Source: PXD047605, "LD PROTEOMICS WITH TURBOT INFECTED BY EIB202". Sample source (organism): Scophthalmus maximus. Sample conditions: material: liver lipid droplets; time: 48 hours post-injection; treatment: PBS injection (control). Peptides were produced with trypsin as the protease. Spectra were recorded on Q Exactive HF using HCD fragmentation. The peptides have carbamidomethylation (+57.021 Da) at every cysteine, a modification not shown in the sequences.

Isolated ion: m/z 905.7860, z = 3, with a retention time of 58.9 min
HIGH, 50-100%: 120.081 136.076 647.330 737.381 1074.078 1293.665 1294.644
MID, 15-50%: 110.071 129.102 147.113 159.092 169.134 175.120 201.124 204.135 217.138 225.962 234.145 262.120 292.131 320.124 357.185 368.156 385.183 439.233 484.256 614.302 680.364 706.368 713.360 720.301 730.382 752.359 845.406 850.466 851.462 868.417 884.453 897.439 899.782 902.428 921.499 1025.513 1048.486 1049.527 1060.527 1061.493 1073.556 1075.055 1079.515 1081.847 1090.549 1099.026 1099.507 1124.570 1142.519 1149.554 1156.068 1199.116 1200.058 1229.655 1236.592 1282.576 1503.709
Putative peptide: GGGNVVFVSSVAGYQPM(ox)QALGPYSVSK
ID confidence: strong, 90%
Alternatives: none
Modifications: oxidation on M17 | Backbone bonds with an ion: 11 of 26 | Residues whose order the peaks leave open: G1-V5, F7-V8, S9-Y14, P16-Q18, P22-V25
Ion assignments: 647.33 is y12++, 1293.67 is y12+, 136.08 is imm(Y), 1294.64 is b14+, 737.38 is y7+, 120.08 is imm(F), 1229.66 is y12-CH4SO+, 129.10 is y1-H2O+, 147.11 is y1+, 851.46 is y8+ iso1, 850.47 is y8+, 385.18 is b5+, 730.38 is b8+, 234.15 is y2+, 897.44 is y17-H2O++, 680.36 is y6+, 368.16 is b5-NH3+, 899.78 is prec-H2O+++, 921.50 is y9+, 484.26 is b6+, 357.19 is a5+, 884.45 is prec-CH4SO+++, 292.13 is internal YQ, 614.30 is b7-NH3+, 713.36 is b8-NH3+